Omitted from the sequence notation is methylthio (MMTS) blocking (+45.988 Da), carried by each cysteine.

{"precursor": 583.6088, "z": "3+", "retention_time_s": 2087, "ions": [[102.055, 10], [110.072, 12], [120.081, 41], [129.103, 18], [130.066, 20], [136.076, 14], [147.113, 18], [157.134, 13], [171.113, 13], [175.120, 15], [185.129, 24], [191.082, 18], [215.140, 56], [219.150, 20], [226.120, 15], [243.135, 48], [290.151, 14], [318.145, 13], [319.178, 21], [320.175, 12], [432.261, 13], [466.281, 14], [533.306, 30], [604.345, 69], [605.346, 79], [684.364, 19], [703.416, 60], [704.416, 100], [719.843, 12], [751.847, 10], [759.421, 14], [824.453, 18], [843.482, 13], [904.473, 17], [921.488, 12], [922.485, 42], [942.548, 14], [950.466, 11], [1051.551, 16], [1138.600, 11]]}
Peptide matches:
1. VFPMM[Oxidation]VSHNSVDVDR - 0.35
2. VFPM[Oxidation]MVSHNSVDVDR - 0.25
Observed mass: 1747.805 Da
Ions assigned (best match): immonium H at 110.072; immonium F at 120.081; y1+ at 175.120; a2+ at 219.150; y2+ at 290.151; y13-CH4SO++ at 719.843; y13++ at 751.847

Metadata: Taxon: Saccharomyces cerevisiae. Protease: trypsin.